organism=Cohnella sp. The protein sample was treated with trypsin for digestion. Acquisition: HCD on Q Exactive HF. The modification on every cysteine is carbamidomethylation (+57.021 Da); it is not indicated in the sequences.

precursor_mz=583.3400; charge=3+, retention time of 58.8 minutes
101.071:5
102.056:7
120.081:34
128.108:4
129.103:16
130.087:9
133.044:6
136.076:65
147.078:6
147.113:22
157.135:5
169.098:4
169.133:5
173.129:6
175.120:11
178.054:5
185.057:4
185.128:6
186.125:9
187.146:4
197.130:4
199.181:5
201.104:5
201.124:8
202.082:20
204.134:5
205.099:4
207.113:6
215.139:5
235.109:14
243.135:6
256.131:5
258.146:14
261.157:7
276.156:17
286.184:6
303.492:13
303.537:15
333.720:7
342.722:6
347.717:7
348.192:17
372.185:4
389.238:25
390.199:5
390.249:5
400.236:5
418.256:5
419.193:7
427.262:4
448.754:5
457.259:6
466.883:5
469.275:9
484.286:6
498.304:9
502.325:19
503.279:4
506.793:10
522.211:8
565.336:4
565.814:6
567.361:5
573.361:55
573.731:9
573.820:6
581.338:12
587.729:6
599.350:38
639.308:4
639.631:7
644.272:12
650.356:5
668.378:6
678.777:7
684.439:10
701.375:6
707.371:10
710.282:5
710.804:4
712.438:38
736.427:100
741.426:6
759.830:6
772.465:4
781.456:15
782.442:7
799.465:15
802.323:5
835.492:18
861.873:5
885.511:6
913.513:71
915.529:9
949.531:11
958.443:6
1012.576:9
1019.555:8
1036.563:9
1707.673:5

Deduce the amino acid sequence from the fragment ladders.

The precursor, m/z 583.3400 with charge state 3+, has neutral mass 1746.998 Da.

With water plus a proton (19.018) as the starting point, the y ladder from the C-terminus reads:
y1 147.113: +128.095 = K
y2 276.156: +129.043 = E
y3 389.238: +113.082 = L/I
y4 502.325: +113.087 = L/I
y5 573.361: +71.036 = A
y6 736.427: +163.066 = Y
y7 835.492: +99.065 = V
y8 949.531: +114.039 = N
y9 1036.563: +87.032 = S
From: last y ion; to: whole peptide (MH+); difference: 711.44 = a gap, not read here

Reading from the N-terminal end, the b series starts at a proton (1.007):
b ion 498.304: +497.297 = a gap, not read here
b ion 599.350: +101.046 = T
b ion 712.438: +113.088 = L/I
b ion 799.465: +87.027 = S
b ion 913.513: +114.048 = N
b ion 1012.576: +99.063 = V

What the steps support is [gap 497.297]TLSNVYALLEK; they leave the rest open. Read L as L or I.

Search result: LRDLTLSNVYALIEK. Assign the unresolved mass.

- LRDL: calculated 497.296, observed 497.297
The peptide's calculated mass is 1746.988 Da.

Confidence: confident
Assigned peaks:
- 736.427: y6
- 913.513: b8
- 136.076: immonium Y
- 573.361: y5
- 712.438: b6
- 599.350: b5
- 389.238: y3
- 147.113: y1
- 202.082: internal-SN
- 502.325: y4
- 835.492: y7
- 276.156: y2
- 348.192: internal-YAL
- 129.103: y1-H2O
- 781.456: b7-H2O
- 799.465: b7
- 258.146: y2-H2O
- 235.109: internal-YA
- 581.338: b5-H2O
- 949.531: y8
- 684.439: a6
- 506.793: b9(2+)
- 1036.563: y9
- 130.087: y1-NH3
- 498.304: b4
- 1012.576: b9
- 1019.555: y9-NH3
- 201.124: internal-LS
- 102.056: immonium E
- 782.442: b7-NH3
- 347.717: b6-H2O(2+)
- 885.511: a8
- 207.113: internal-YA-CO
- 185.128: internal-AL
- 243.135: internal-IE
- 173.129: internal-LS-CO
- 457.259: b8(2+)
- 215.139: internal-LT
- 400.236: b7(2+)
- 418.256: y7(2+)
- 448.754: b8-NH3(2+)
- 157.135: internal-AL-CO
- 197.130: internal-LT-H2O
- 187.146: internal-LT-CO